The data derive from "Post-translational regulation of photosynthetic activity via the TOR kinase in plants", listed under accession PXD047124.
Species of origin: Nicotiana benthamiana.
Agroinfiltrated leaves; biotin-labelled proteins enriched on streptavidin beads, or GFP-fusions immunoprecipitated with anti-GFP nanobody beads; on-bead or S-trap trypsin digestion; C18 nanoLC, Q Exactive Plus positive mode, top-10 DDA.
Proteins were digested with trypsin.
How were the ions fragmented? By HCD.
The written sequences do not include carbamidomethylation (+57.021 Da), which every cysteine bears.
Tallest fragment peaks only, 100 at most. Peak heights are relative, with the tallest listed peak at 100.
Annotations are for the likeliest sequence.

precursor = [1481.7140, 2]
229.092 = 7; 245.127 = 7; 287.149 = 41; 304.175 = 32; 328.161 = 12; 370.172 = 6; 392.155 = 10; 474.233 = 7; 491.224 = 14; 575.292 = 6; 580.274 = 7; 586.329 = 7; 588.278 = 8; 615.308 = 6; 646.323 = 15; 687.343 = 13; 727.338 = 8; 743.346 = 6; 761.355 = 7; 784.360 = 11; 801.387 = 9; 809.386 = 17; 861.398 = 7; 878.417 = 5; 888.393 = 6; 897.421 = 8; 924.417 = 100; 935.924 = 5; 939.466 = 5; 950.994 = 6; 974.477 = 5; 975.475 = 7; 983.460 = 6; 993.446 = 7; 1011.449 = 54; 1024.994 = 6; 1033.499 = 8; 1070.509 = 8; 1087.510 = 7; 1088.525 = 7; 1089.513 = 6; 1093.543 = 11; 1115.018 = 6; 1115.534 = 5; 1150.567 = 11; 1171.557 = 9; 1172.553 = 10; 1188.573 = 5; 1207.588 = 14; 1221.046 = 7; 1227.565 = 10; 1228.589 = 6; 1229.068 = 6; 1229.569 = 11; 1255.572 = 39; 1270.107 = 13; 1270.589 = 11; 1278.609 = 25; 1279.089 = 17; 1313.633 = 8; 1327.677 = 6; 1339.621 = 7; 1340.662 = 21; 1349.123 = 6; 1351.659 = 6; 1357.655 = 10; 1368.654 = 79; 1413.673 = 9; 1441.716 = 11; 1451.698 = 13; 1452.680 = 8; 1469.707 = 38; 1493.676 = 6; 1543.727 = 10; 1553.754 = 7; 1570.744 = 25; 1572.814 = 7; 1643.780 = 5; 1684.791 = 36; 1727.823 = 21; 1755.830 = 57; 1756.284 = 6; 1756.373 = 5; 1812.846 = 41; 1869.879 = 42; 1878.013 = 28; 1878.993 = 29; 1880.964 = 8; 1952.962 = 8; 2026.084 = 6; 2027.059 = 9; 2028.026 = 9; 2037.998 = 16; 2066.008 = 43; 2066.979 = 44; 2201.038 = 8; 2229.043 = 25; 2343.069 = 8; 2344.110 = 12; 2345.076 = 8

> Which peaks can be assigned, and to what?
229.092: internal NN, 245.127: internal PF, 287.149: b2-NH3, 304.175: b2, 328.161: internal NNV, 392.155: internal YNN, 474.233: internal PVYN, 491.224: internal VYNN, 575.292: b5, 588.278: internal PVYNN, 646.323: b6, 687.343: internal PVYNNV, 809.386: b7, 878.417: b16++, 897.421: y8, 924.417: b8, 983.460: a9, 993.446: b9-H2O, 1011.449: b9, 1024.994: b20-NH3++, 1033.499: b20++, 1093.543: y10, 1115.018: b21++, 1150.567: y11, 1207.588: y12, 1227.565: a11, 1229.068: b23++, 1229.569: b23++ iso1, 1255.572: b11, 1270.107: b24-NH3++, 1278.609: y13, 1340.662: a12, 1368.654: b12, 1413.673: b27-NH3++, 1451.698: b13-H2O, 1452.680: b13-NH3, 1469.707: b13, 1570.744: b14, 1684.791: b15, 1727.823: a16, 1755.830: b16, 1812.846: b17, 1869.879: b18, 2037.998: a20, 2066.008: b20, 2229.043: b21, 2343.069: b22

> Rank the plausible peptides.
FRPSSAYDSPFLTTNAGGPVYNNVSSLT
Certainty: 99%
Other possibilities: none close

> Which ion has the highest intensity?
m/z 924.417 corresponds to b8, i.e. the first 8 residues (FRPSSAYD), charge 1+.

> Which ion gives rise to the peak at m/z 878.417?
The peak at m/z 878.417 is assigned to b16++, which represents the first 16 residues (FRPSSAYDSPFLTTNA), charge 2+.

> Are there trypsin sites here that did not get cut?
Zero missed sites.

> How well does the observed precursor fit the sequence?
Against the calculated m/z of 1481.7145, the error is -0.3 ppm.